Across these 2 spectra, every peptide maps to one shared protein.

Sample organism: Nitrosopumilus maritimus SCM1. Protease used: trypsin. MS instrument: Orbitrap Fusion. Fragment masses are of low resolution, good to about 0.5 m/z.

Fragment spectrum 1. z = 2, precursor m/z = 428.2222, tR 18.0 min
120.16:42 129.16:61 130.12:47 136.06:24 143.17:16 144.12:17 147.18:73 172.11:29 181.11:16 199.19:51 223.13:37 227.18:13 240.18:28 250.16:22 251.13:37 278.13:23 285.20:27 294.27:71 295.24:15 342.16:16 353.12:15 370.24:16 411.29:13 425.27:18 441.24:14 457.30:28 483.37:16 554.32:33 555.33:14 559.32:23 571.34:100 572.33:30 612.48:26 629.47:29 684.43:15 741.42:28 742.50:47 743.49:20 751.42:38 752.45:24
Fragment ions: 147.18 y1; 294.27 y2; 457.30 y3; 571.34 y4; 684.43 y5; 741.42 y6; 172.11 b2; 285.20 b3; 129.16 y1-18; 144.12 a2; 120.16 imm F; 136.06 imm Y; 572.33 y4 M+1
Candidates, best first: {"NGLNYFK": "99%"}

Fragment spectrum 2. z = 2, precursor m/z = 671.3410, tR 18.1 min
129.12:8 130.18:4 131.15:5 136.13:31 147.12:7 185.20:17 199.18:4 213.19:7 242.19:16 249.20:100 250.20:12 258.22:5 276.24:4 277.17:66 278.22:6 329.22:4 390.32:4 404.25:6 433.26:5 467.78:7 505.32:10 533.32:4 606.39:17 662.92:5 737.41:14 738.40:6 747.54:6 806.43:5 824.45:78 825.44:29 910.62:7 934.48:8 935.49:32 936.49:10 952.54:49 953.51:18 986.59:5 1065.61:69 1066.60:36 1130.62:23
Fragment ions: 147.12 y1; 276.24 y2; 404.25 y3; 505.32 y4; 606.39 y5; 737.41 y6; 824.45 y7; 952.54 y8; 1065.61 y9; 533.32 y9^2; 277.17 b2; 390.32 b3; 129.12 y1-18; 258.22 y2-18; 806.43 y7-18; 934.48 y8-18; 935.49 y8-17; 467.78 y8-18^2; 249.20 a2; 910.62 a8; 738.40 y6 M+1; 825.44 y7 M+1; 936.49 y8-17 M+1; 953.51 y8 M+1
Candidates, best first: {"YIIQSMTTQEK": "99%"}

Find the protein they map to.
Signal recognition particle 54 kDa protein (srp54, A9A214).

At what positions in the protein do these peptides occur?
NGLNYFK (172-178), YIIQSMTTQEK (374-384).

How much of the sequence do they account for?
Of 442 residues, they cover 18 (4%).